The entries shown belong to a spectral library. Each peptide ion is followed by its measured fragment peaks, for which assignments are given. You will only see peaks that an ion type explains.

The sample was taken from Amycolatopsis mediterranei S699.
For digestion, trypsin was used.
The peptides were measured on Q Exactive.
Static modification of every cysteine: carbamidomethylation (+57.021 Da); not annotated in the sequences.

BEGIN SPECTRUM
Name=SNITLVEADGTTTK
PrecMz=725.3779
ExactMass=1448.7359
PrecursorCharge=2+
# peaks
peak_mz = 129.1022, relInt = 6, label = y1-H2O+
peak_mz = 147.1128, relInt = 6, label = y1+
peak_mz = 174.0872, relInt = 6, label = a2+
peak_mz = 185.0552, relInt = 8, label = b2-NH3+
peak_mz = 187.1444, relInt = 7, label = int IT-CO
peak_mz = 202.0819, relInt = 100, label = b2+
peak_mz = 215.1390, relInt = 11, label = int IT
peak_mz = 248.1598, relInt = 5, label = y2+
peak_mz = 287.1715, relInt = 5, label = a3+
peak_mz = 315.1652, relInt = 21, label = b3+
peak_mz = 349.2085, relInt = 10, label = y3+
peak_mz = 398.2018, relInt = 26, label = b4-H2O+
peak_mz = 399.1869, relInt = 9, label = b4-NH3+
peak_mz = 416.2130, relInt = 19, label = b4+
peak_mz = 450.2522, relInt = 5, label = y4+
peak_mz = 507.2774, relInt = 26, label = y5+
peak_mz = 511.2868, relInt = 13, label = b5-H2O+
peak_mz = 529.2975, relInt = 6, label = b5+
peak_mz = 622.3041, relInt = 12, label = y6+
peak_mz = 672.8484, relInt = 23, label = y13-H2O++
peak_mz = 693.3408, relInt = 22, label = y7+
peak_mz = 804.3701, relInt = 8, label = y8-H2O+
peak_mz = 822.3826, relInt = 45, label = y8+
peak_mz = 903.4399, relInt = 5, label = y9-H2O+
peak_mz = 921.4515, relInt = 55, label = y9+
peak_mz = 1034.5363, relInt = 31, label = y10+
peak_mz = 1135.5817, relInt = 46, label = y11+
peak_mz = 1248.6647, relInt = 4, label = y12+
END SPECTRUM
Probability correct: 0.99

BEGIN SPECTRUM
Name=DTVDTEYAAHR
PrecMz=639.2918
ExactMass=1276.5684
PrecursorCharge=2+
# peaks
peak_mz = 175.1187, relInt = 30, label = y1+
peak_mz = 189.0867, relInt = 36, label = a2+
peak_mz = 199.0713, relInt = 22, label = b2-H2O+
peak_mz = 215.1030, relInt = 8, label = int VD
peak_mz = 217.0813, relInt = 46, label = b2+
peak_mz = 298.1388, relInt = 34, label = b3-H2O+
peak_mz = 312.1774, relInt = 5, label = y2+
peak_mz = 316.1506, relInt = 8, label = b3+
peak_mz = 383.2144, relInt = 21, label = y3+
peak_mz = 424.2085, relInt = 4, label = y7++
peak_mz = 431.1773, relInt = 5, label = b4+
peak_mz = 454.2534, relInt = 21, label = y4+
peak_mz = 522.2473, relInt = 7, label = y9-H2O++
peak_mz = 531.2559, relInt = 11, label = y9++
peak_mz = 617.3135, relInt = 48, label = y5+
peak_mz = 746.3534, relInt = 35, label = y6+
peak_mz = 847.4028, relInt = 47, label = y7+
peak_mz = 944.4222, relInt = 12, label = y8-H2O+
peak_mz = 962.4302, relInt = 100, label = y8+
peak_mz = 1061.5032, relInt = 22, label = y9+
END SPECTRUM
Probability correct: 0.99